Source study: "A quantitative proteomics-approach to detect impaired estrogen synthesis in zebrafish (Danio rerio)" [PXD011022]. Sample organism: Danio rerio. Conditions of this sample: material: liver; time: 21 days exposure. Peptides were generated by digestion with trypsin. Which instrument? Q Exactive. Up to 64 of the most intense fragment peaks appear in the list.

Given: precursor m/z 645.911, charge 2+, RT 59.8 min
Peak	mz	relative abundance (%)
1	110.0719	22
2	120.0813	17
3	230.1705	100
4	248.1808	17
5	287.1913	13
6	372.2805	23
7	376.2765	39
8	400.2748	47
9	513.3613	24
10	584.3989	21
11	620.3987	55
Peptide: [TMT6plex]-GLLASPFK[TMT6plex] [almost certain]
Chemical formula: C56[13C]8H105N11[15N]2O14
Matched intensity: 90%
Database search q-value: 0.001
Organism: Danio rerio
Order not fixed by the main ion series: P6-F7
Ions assigned:
120.0813 → immonium F
230.1705 → cleaved tag
287.1913 → b1
372.2805 → a2
376.2765 → y1
400.2748 → b2
513.3613 → b3
584.3989 → b4
620.3987 → y3